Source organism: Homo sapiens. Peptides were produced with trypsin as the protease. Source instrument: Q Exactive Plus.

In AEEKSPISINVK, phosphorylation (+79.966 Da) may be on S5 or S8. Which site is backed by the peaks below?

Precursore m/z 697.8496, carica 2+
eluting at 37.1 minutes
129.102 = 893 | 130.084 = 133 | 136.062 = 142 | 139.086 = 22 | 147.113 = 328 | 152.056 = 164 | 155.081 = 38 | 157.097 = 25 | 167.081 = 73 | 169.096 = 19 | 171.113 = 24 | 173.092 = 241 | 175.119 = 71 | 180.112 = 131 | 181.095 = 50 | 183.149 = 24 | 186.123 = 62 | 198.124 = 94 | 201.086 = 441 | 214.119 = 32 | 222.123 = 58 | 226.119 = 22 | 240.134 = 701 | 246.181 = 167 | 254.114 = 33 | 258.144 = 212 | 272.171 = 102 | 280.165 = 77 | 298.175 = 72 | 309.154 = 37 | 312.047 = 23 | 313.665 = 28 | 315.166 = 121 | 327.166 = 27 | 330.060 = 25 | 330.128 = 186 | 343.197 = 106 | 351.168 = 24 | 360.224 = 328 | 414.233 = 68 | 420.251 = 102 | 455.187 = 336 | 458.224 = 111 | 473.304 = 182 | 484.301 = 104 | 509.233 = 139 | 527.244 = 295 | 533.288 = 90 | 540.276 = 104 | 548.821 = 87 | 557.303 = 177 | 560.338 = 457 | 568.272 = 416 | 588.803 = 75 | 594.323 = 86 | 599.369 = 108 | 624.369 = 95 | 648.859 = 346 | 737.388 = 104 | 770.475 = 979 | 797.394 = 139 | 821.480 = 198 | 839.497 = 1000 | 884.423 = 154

It is S5, and not S8, that fits y5 at 560.338 and y7 at 770.475. The modification lies on S5, hence AEEKS[+79.9663]PISINVK.

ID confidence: 0.99
Peak assignments: y8-H3PO4 at 839.497; y7 at 770.475; y1-H2O at 129.102; internal EK-H2O at 240.134; y5 at 560.338; b2 at 201.086; precursor-H3PO4²⁺ at 648.859; y1 at 147.113; y3 at 360.224; b5-H3PO4 at 527.244; a2 at 173.092; internal EK at 258.144; b3 at 330.128; y4 at 473.304; y2 at 246.181; b9-H2O²⁺ at 509.233; internal SIN at 315.166; b4 at 458.224; y3-NH3 at 343.197; b7-H3PO4 at 737.388; y9-H3PO4²⁺ at 484.301; y8-H3PO4²⁺ at 420.251; internal PISINV at 624.369; y9²⁺ at 533.288; y10-H3PO4²⁺ at 548.821; internal PIS-H2O at 280.165; y10-H2O²⁺ at 588.803; internal PIS at 298.175; internal SINV at 414.233; internal NV-CO at 186.123; internal NV at 214.119